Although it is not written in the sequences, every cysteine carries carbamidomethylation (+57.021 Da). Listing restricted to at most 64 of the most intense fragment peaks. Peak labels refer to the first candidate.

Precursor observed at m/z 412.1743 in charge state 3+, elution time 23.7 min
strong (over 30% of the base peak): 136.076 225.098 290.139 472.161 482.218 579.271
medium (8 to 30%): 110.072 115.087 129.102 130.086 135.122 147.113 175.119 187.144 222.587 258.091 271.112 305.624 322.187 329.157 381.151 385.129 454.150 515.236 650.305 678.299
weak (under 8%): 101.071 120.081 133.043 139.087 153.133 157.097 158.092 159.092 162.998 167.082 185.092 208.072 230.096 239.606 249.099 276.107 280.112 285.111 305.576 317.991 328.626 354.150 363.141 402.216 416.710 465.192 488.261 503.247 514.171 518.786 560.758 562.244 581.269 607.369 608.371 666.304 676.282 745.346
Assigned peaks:
ion	m/z
y1 +R	175.119
y2 +F	322.187
y3 +C	482.218
y4 +P	579.271
y4^2+	290.139
y5 +S	666.304
b2 +SH	225.098
b3 +C	385.129
b4 +S	472.161
b5^2+ +P	285.111
b6^2+ +S	328.626
y1-17	158.092
y3-17	465.192
y4-17	562.244
y6-18	745.346
b4-18	454.150
b5-18^2+	276.107
SP-28 internal	157.097
SP-18 internal	167.082
SP internal	185.092
PC-28 internal	230.096
PC internal	258.091
imm(H)	110.072
imm(F)	120.081
imm(C(cam))	133.043
Possible peptides:
1. SHCSPSPCFR | 99%
PTMs: only the fixed ones | Chemical formula: C50H75N17O16S2 | Theoretical neutral mass: 1233.5019 Da | Error: -0.7 ppm | Bond coverage: 8 of 9 | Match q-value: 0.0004 | From protein: Thrombospondin-3 (Thbs3, Q05895) | Taxon: Mus musculus | Measured neutral mass: 1233.501 Da | Residues whose order the peaks leave open: S1-H2

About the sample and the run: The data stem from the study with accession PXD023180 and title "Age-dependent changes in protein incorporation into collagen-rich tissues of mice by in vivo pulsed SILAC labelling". The sample under study is from Mus musculus. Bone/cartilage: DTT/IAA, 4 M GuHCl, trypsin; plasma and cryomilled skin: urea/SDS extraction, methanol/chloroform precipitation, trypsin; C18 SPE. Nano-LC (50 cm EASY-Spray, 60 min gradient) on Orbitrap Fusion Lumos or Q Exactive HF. Sample conditions: treatment: pulsed SILAC heavy lysine diet. The sample was digested using trypsin. Ion dissociation was performed by HCD.